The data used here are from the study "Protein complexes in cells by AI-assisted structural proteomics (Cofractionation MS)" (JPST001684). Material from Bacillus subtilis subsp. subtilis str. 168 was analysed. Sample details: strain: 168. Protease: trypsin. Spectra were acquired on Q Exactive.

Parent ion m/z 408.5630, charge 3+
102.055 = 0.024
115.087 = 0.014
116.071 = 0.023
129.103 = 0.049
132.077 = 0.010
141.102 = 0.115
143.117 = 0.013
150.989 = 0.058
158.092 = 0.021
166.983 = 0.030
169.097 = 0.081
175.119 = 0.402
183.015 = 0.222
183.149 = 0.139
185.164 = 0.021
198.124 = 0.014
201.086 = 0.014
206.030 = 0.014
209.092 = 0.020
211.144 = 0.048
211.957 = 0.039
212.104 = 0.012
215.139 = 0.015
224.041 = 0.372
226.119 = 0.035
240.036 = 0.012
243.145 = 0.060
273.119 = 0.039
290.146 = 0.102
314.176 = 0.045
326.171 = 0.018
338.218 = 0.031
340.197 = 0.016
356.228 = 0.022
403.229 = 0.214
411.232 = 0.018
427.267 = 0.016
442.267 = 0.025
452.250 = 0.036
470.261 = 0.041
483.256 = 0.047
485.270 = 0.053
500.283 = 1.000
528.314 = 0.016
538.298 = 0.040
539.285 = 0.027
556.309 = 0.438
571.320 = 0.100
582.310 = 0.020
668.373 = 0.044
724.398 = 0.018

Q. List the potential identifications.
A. NKLEAPAPIDR [high]

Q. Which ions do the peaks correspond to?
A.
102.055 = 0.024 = imm E
115.087 = 0.014 = n/a
116.071 = 0.023 = n/a
129.103 = 0.049 = n/a
132.077 = 0.010 = n/a
141.102 = 0.115 = internal-AP-CO
143.117 = 0.013 = n/a
150.989 = 0.058 = n/a
158.092 = 0.021 = y1-NH3
166.983 = 0.030 = n/a
169.097 = 0.081 = internal-AP
175.119 = 0.402 = y1
183.015 = 0.222 = n/a
183.149 = 0.139 = internal-PI-CO
185.164 = 0.021 = n/a
198.124 = 0.014 = n/a
201.086 = 0.014 = internal-EA
206.030 = 0.014 = n/a
209.092 = 0.020 = n/a
211.144 = 0.048 = internal-PI
211.957 = 0.039 = n/a
212.104 = 0.012 = n/a
215.139 = 0.015 = n/a
224.041 = 0.372 = n/a
226.119 = 0.035 = b2-NH3
240.036 = 0.012 = n/a
243.145 = 0.060 = b2
273.119 = 0.039 = y2-NH3
290.146 = 0.102 = y2
314.176 = 0.045 = n/a
326.171 = 0.018 = internal-PID
338.218 = 0.031 = b3-H2O
340.197 = 0.016 = n/a
356.228 = 0.022 = b3
403.229 = 0.214 = y3
411.232 = 0.018 = b8++
427.267 = 0.016 = n/a
442.267 = 0.025 = internal-KLEA
452.250 = 0.036 = n/a
470.261 = 0.041 = n/a
483.256 = 0.047 = y4-NH3
485.270 = 0.053 = b4
500.283 = 1.000 = y4
528.314 = 0.016 = a5
538.298 = 0.040 = b5-H2O
539.285 = 0.027 = b5-NH3
556.309 = 0.438 = b5
571.320 = 0.100 = y5
582.310 = 0.020 = n/a
668.373 = 0.044 = y6
724.398 = 0.018 = b7

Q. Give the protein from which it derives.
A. Glutamine synthetase (glnA, P12425), residues 360 to 370.

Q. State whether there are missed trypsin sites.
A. The sequence shows 1: after K2.

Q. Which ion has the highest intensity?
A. What appears at m/z 500.283 is y4, namely the last 4 residues (PIDR), charge 1+.

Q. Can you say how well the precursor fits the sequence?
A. +0.2 ppm, based on a calculated m/z of 408.5629.